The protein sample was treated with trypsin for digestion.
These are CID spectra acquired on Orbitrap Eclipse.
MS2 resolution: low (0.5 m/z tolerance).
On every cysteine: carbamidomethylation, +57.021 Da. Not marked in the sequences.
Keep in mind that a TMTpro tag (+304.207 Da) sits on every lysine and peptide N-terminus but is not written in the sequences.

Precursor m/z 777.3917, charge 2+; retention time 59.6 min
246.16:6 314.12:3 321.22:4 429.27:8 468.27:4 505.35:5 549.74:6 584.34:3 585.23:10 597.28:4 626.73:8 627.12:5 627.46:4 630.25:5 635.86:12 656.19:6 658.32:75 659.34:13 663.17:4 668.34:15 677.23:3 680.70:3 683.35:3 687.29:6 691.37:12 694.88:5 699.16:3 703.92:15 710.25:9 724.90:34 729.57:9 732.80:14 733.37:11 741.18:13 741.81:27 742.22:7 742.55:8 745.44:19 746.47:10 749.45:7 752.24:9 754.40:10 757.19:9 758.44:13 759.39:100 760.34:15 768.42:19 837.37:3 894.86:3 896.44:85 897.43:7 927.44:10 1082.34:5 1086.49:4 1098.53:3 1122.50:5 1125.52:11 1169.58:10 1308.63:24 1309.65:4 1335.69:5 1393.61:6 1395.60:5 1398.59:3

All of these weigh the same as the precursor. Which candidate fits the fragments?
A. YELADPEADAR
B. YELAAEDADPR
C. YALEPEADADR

Option A.

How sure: fairly high, 95%
Peaks accounted for: 246.16 [y2], 468.27 [b1], 597.28 [b2], 658.32 [y6], 659.34 [y6 isotope], 710.25 [b3], 768.42 [precursor-18^2], 896.44 [b5], 897.43 [b5 isotope], 1086.49 [y10], 1122.50 [b7], 1308.63 [b9], 1309.65 [b9 isotope]